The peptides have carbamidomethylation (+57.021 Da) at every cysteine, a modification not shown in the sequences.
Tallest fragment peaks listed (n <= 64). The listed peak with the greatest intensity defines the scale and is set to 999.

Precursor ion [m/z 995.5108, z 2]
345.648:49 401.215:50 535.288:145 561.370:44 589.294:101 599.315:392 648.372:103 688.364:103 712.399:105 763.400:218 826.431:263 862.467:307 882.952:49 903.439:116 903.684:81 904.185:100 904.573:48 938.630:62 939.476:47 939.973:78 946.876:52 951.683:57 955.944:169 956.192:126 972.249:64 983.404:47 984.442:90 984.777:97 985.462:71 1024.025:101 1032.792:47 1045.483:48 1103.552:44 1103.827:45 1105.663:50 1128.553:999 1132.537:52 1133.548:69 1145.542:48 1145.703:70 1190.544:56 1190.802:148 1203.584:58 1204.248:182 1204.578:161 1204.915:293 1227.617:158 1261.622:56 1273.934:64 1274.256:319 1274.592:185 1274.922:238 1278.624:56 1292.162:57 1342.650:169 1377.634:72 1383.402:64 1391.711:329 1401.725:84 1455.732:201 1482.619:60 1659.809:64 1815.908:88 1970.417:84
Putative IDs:
1. (pyro)-QNLPVLDVPEDVVEEGVR, 0.99
Formula: C87H140N22O31; Theoretical neutral mass: 1989.0055 Da; Precursor error: +0.8 ppm; Cleavages seen: 10 of 17; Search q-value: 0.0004; Protein's organism: Staphylococcus aureus; Observed mass: 1989.007 Da; Residues whose order the peaks leave open: Q1-L3, P4-V5, P9-D11, G16-V17
Identified fragments:
535.288	b5
589.294	y5
648.372	b6
688.364	y6
763.400	b7
826.431	y15++
862.467	b8
1128.553	y10
1203.584	b11
1227.617	y11
1342.650	y12
1401.725	b13
1455.732	y13
1659.809	b15
1815.908	b17

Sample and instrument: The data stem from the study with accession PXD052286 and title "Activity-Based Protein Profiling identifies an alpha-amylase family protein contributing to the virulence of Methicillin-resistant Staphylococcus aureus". This sample is of Staphylococcus aureus origin. Conditions of this sample: strain: USA300 JE2; material: cells; medium: tryptic soy agar with 100 mM MgCl2; time: 24 h growth; extract: streptavidin enrichment of probe-labelled proteins. Enzyme: trypsin. Peptides were fragmented with CID and the spectra were recorded on LTQ Orbitrap.